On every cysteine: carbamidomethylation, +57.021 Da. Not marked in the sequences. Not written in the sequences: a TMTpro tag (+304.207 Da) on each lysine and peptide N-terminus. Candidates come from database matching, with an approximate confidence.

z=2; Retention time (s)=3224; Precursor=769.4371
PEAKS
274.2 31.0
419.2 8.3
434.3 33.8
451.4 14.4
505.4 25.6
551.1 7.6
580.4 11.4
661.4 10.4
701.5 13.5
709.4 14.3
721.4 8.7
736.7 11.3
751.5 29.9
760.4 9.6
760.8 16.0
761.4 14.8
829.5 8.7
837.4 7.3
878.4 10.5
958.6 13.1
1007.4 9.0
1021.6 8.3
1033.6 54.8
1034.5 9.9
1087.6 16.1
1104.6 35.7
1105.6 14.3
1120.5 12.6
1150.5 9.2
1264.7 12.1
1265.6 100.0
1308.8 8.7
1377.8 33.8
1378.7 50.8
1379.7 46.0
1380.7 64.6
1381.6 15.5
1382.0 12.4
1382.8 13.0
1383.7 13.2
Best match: EAPVQEEK (99%)
Chemical formula: C55[13C]14H114N12[15N]4O22; Theoretical neutral mass: 1536.8645 Da; Precursor error: -3.1 ppm; Explained intensity: 35%; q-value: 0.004; Protein: Protein JTB (JTB, O76095); Residues: 31-38; Neutral mass: 1536.860 Da; Specificity: one end was not made by the enzyme
Peak assignments: y1 (451.4); y2 (580.4); y3 (709.4); y4 (837.4); y4++ (419.2); y6 (1033.6); y7 (1104.6); b1 (434.3); b2 (505.4); b4 (701.5); b5 (829.5); b6 (958.6); b7 (1087.6); p-H2O++ (760.8); y6 M+1 (1034.5); y7 M+1 (1105.6)

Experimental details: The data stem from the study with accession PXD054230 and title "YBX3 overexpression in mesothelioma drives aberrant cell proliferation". The sample was obtained from Homo sapiens. Sample details: material: cultured cells; extract: OOPS interface (RNA-bound proteins); mixed conditions: mesothelioma patient-derived cell lines 7T, 8T, 13T and healthy primary control cells. Proteins were subjected to digestion with trypsin. Recorded with CID fragmentation (instrument: Orbitrap Fusion Lumos). Fragment masses are of low resolution, good to about 0.5 m/z.